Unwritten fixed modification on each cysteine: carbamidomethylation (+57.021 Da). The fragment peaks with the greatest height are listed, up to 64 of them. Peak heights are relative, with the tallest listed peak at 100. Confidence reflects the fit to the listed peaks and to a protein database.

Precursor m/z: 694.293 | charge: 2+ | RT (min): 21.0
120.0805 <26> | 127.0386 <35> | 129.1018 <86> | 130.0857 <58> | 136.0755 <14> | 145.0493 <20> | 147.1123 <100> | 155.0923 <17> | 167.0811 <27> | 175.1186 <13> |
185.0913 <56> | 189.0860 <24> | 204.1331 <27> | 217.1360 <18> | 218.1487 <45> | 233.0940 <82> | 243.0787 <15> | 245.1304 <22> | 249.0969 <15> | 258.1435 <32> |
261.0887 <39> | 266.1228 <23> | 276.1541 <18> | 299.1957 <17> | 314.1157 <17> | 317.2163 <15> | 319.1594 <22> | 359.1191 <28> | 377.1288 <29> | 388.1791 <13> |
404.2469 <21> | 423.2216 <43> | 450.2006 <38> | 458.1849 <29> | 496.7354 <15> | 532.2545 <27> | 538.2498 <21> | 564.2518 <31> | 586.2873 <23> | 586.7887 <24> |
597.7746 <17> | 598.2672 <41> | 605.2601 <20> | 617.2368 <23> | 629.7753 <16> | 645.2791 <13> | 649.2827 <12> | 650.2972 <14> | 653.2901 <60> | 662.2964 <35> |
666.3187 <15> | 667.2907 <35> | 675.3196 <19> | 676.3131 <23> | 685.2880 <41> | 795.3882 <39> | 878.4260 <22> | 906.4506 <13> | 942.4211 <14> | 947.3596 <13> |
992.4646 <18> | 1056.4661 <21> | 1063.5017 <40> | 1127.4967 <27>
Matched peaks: 147.1123 (y1); 276.1541 (y2); 423.2216 (y3); 538.2498 (y4); 667.2907 (y5); 795.3882 (y6); 942.4211 (y7); 1056.4661 (y8); 1127.4967 (y9); 564.2518 (y9++); 629.7753 (y10++); 261.0887 (b2); 129.1018 (y1-H2O); 130.0857 (y1-NH3); 258.1435 (y2-H2O); 649.2827 (y5-H2O); 878.4260 (y7-CH4SO); 992.4646 (y8-CH4SO); 1063.5017 (y9-CH4SO); 532.2545 (y9-CH4SO++); 597.7746 (y10-CH4SO++); 243.0787 (b2-H2O); 314.1157 (b3-H2O); 947.3596 (b8-H2O); 233.0940 (a2); 662.2964 (precursor-CH4SO++); 685.2880 (precursor-H2O++); 120.0805 (immonium F)
First choice: EMANM[+15.9949]KEDFEK
Probability correct: 99%
PTMs: oxidation on M5
Calculated mass: 1386.5796 Da
Explained intensity: 52%
Protein match: Myosin-4 (Myh4, Q5SX39)
Precursor neutral mass: 1386.571 Da
Stretches of unproven order: none

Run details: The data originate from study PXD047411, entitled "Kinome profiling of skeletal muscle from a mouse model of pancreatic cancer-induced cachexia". Source organism: Mus musculus. The study examines how pancreatic cancer-induced cachexia changes the active kinome of skeletal muscle. Mice received orthotopic pancreatic cancer cells or a sham surgery. Quadriceps muscle was collected when tumour-bearing mice showed cachexia and was profiled by kinase inhibitor bead enrichment and LC-MS/MS. The sample: strain: C57BL/6J; material: quadriceps muscle; extract: multiplexed kinase inhibitor bead enrichment. Proteolysis: trypsin. Acquisition: HCD on Q Exactive HF.